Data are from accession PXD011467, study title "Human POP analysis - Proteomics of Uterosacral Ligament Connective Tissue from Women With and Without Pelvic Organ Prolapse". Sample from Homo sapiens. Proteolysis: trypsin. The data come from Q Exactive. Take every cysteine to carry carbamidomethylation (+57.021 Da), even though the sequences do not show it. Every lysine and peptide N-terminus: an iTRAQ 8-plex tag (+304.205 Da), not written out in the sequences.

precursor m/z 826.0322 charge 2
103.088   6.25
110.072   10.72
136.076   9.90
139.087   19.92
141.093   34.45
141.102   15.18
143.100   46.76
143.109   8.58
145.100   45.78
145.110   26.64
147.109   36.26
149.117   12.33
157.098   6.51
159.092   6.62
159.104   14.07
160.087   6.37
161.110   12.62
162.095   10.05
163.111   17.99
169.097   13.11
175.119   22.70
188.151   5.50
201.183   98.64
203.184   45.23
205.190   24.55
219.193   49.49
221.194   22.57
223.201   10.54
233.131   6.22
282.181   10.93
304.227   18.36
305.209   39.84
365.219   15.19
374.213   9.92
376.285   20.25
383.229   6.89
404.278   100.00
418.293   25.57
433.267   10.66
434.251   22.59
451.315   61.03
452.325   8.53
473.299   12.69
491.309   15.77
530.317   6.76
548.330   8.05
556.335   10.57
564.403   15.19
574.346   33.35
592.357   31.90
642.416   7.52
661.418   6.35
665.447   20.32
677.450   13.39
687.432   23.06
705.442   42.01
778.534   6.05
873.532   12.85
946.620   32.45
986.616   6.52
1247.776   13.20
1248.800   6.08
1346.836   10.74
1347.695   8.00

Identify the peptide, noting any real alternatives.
{"VSTLPAITLK": "secure"}

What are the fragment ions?
y1 = 451.315 | y2 = 564.403 | y3 = 665.447 | y4 = 778.534 | y6 = 946.620 | y9 = 1247.776 | b1 = 404.278 | b2 = 491.309 | b3 = 592.357 | b4 = 705.442 | b6 = 873.532 | b7 = 986.616 | b2-H2O = 473.299 | b3-H2O = 574.346 | b4-H2O = 687.432 | a1 = 376.285 | a4 = 677.450 | internal LPA = 282.181 | internal TLPA = 383.229 | whole tag = 305.209

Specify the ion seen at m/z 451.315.
Peak m/z 451.315 -> y1: the last residue (K), charge 1+.